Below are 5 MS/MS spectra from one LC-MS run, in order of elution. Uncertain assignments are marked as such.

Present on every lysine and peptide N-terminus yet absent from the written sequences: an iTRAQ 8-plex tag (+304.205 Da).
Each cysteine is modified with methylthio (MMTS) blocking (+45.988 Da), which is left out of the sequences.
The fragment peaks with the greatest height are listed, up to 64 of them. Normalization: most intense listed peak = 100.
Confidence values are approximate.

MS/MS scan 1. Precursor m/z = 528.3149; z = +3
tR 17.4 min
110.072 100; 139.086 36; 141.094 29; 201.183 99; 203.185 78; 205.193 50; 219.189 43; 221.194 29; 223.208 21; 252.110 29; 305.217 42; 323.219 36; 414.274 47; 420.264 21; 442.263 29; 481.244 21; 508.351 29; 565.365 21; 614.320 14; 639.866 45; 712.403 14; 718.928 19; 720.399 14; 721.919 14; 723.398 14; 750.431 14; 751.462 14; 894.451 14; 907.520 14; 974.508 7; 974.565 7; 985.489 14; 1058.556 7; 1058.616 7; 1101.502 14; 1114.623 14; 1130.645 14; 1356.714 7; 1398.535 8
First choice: no confident match
Measured neutral mass: 1581.923 Da

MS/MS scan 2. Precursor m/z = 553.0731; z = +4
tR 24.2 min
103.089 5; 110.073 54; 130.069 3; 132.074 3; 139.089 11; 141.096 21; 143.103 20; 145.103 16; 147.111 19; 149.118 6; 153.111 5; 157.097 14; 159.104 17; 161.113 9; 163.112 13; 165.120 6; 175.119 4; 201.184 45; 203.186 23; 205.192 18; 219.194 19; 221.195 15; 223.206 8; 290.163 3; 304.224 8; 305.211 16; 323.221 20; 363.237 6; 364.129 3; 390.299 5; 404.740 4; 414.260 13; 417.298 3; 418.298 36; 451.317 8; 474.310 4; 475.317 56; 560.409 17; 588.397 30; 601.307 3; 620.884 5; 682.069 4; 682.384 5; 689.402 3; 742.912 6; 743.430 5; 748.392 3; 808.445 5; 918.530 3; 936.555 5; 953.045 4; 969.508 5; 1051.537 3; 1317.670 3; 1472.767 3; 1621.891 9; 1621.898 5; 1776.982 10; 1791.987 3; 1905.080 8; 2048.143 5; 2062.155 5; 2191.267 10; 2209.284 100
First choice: no peptide assigned
Measured neutral mass: 2208.263 Da

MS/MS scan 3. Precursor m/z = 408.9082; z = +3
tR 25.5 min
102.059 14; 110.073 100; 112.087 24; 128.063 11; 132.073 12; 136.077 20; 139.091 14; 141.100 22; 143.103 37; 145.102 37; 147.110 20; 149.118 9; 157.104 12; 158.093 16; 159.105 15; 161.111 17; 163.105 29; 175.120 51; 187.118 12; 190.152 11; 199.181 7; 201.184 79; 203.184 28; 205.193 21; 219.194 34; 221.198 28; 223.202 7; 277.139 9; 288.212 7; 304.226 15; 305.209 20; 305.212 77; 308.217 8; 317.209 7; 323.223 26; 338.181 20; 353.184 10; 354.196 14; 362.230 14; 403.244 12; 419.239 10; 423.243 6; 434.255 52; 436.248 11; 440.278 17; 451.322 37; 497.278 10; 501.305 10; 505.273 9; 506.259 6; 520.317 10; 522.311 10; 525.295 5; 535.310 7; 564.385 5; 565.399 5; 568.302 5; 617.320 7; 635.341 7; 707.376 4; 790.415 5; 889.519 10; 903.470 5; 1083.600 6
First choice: unassigned
Measured neutral mass: 1223.703 Da

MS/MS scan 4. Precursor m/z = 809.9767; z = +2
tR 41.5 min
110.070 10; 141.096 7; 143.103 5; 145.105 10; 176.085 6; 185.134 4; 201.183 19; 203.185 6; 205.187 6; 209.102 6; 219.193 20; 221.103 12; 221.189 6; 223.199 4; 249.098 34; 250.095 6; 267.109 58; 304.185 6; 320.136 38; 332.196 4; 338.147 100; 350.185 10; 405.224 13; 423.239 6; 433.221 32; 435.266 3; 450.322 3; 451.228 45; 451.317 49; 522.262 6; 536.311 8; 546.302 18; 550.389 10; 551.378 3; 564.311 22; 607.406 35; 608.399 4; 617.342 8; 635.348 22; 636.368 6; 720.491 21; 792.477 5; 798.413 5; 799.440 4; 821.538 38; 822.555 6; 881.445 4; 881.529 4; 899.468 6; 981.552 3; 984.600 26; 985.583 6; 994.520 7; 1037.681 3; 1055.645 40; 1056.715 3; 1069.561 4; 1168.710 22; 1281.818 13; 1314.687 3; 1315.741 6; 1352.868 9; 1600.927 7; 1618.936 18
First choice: not identified
Measured neutral mass: 1617.939 Da

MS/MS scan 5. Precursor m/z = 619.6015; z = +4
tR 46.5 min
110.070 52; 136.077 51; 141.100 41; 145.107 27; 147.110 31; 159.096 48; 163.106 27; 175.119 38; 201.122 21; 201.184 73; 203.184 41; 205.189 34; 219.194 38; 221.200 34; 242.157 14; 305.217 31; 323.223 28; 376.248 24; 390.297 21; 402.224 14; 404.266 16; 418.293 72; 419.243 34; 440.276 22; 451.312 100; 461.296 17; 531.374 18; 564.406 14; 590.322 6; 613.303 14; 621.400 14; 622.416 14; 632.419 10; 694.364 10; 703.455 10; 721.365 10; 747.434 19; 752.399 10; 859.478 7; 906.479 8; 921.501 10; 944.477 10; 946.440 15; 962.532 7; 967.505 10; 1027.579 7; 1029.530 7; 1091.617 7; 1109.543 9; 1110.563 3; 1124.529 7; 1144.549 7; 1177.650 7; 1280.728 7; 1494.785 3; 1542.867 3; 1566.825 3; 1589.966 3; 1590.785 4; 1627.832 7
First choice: unknown
Measured neutral mass: 2474.377 Da

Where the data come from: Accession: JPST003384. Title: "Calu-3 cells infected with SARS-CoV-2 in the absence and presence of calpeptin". Sample species: Homo sapiens. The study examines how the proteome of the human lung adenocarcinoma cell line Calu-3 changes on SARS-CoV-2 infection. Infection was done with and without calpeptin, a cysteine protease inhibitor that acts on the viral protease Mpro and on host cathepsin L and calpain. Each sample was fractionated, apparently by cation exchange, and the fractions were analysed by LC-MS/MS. Sample details: strain: Calu-3; material: cells. The proteins were cleaved with trypsin. Analysis was carried out on TripleTOF 5600.